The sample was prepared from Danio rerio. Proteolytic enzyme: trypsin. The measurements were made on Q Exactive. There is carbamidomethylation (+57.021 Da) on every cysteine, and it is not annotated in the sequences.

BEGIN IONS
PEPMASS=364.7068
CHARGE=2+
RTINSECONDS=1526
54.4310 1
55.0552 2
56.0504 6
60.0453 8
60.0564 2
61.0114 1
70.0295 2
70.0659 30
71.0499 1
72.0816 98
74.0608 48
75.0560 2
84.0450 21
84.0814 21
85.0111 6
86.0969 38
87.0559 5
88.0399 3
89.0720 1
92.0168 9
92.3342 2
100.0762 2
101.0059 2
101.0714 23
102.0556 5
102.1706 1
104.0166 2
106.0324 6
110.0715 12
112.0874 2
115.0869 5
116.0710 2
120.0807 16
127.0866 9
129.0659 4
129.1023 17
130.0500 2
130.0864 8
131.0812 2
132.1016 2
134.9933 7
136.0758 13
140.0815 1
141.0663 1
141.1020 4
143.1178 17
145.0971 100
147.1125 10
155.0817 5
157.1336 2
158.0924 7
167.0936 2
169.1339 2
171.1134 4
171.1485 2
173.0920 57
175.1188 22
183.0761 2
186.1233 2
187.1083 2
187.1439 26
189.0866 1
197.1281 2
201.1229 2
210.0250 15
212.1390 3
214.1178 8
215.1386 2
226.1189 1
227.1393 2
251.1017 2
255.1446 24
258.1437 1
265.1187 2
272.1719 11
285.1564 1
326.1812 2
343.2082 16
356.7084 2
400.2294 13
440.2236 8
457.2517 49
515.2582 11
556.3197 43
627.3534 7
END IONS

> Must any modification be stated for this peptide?
No, there is none to report.

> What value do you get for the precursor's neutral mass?
In daltons, 727.399, from (m/z − 1.00728) × 2.

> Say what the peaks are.
175.1188 -> y1 +R | 272.1719 -> y2 +P | 343.2082 -> y3 +A | 457.2517 -> y4 +N | 556.3197 -> y5 +V | 627.3534 -> y6 +A | 173.0920 -> b2 +TA | 158.0924 -> y1-NH3 | 255.1446 -> y2-NH3 | 326.1812 -> y3-NH3 | 440.2236 -> y4-NH3 | 155.0817 -> b2-H2O | 74.0608 -> a1 | 145.0971 -> a2 | 143.1178 -> internal-AV-CO | 171.1134 -> internal-AV | 186.1233 -> internal-VN-CO | 214.1178 -> internal-VN | 285.1564 -> internal-AVN | 70.0659 -> imm(P) | 72.0816 -> imm(V) | 87.0559 -> imm(N) | 112.0874 -> imm(R-NH3)

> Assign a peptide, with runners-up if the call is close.
TAVNAPR, probability 99%

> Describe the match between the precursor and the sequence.
The deviation from the calculated m/z of 364.7061 is +1.9 ppm.

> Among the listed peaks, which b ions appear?
b2.

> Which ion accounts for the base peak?
The m/z 145.0971 peak is a2, meaning the first 2 residues (TA), charge 1+, minus CO.

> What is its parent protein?
Equilibrative nucleoside transporter 1a isoform X1 (slc29a1a, A0AC58H1C6), residues 2 to 8.